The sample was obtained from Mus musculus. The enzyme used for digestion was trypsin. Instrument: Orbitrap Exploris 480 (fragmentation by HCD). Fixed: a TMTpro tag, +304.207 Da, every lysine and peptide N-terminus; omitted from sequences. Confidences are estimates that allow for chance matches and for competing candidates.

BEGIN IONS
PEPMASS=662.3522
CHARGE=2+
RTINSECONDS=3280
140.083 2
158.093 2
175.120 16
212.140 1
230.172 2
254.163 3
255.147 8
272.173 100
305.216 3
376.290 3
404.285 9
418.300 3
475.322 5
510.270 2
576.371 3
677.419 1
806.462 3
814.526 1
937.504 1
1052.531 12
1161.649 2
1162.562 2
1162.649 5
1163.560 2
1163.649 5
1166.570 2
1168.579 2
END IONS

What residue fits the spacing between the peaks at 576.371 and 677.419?
Observed difference: 101.048. Matching residue: threonine (T). Residue mass: 101.048.

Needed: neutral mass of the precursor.
The m/z less the proton mass (1.00728), all multiplied by 2, is 1322.690 Da.

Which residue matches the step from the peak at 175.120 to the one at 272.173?
A gap of 97.053 fits proline (P), residue mass 97.053.

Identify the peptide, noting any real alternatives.
1) VATTEMDPR [0.99]

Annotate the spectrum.
* 158.093 = y1-NH3
* 175.120 = y1
* 254.163 = y2-H2O
* 255.147 = y2-NH3
* 272.173 = y2
* 305.216 = cleaved tag
* 376.290 = a1
* 404.285 = b1
* 475.322 = b2
* 576.371 = b3
* 677.419 = b4
* 806.462 = b5
* 937.504 = b6
* 1052.531 = b7

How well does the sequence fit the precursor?
The deviation from the calculated m/z of 662.3485 is +5.6 ppm.

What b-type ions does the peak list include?
b1, b2, b3, b4, b5, b6 and b7.